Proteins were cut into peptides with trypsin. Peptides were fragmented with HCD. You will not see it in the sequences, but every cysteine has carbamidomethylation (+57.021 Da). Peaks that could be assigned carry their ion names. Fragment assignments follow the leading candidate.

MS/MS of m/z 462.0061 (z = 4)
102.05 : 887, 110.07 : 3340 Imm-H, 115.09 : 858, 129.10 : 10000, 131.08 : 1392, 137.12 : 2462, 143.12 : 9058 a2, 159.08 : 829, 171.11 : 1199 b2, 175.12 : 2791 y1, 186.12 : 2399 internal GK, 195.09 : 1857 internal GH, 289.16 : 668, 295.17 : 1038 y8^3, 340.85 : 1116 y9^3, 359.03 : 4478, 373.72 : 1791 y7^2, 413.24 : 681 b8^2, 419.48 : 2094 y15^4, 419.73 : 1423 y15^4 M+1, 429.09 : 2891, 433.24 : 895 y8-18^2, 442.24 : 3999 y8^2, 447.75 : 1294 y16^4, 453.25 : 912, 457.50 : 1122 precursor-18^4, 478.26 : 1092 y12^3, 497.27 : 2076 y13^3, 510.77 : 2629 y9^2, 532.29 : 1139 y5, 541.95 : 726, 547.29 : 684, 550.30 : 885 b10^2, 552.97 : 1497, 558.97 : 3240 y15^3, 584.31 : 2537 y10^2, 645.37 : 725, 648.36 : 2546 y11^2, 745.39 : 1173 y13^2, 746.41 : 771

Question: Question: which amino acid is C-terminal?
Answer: Residue: arginine (R).

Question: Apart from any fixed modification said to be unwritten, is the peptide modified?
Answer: Modifications to report: none.

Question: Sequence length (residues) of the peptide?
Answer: It contains 17 residues.

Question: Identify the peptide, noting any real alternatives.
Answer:
  GLGKGHKFHHTIGGSRR [very high]